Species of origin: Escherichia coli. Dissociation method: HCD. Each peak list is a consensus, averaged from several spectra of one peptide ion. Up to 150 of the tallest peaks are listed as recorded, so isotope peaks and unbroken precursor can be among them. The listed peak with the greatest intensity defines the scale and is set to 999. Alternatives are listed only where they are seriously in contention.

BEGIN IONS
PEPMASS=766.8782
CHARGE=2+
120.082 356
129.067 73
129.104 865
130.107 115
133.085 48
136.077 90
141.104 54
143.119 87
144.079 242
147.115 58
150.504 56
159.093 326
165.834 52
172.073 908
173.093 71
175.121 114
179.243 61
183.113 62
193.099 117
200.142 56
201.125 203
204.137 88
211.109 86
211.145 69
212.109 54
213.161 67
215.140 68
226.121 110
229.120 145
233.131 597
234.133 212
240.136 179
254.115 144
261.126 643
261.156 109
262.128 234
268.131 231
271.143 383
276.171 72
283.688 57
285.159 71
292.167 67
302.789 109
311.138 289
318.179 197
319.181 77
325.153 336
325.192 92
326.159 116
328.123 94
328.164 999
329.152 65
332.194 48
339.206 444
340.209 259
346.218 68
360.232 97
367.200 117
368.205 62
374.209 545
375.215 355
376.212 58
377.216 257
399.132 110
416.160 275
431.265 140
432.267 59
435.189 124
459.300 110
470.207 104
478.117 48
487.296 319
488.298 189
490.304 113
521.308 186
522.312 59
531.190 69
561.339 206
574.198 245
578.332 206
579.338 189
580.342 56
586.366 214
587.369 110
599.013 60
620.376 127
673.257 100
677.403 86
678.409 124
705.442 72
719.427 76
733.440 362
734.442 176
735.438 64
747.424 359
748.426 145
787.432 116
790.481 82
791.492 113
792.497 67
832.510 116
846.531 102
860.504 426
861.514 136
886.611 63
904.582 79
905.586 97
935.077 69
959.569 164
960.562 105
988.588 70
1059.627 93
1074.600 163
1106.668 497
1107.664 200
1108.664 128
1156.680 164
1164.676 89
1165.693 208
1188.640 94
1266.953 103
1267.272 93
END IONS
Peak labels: W immonium (159.093) | y1 (175.121) | y2 (276.171) | y6(2+) (374.209) | y3 (377.216) | y4 (490.304) | y5 (561.339) | b4 (574.198) | b5 (673.257) | y6 (747.424) | y6+i (748.426) | y7 (860.504) | y7+i (861.514) | y8 (959.569) | y8+i (960.562) | y9 (1074.600) | y10 (1188.640)
Peptide matches:
1. [Carbamyl]-DWNDVIWAITTR (99%)
Modified residues: carbamylation on the N-terminus
Share of listed intensity explained: 17%
Backbone bonds with an ion: 10 of 11
Protein match: 3-octaprenyl-4-hydroxybenzoate carboxy-lyase (ubiD, P0AAB4)
Location: 409-420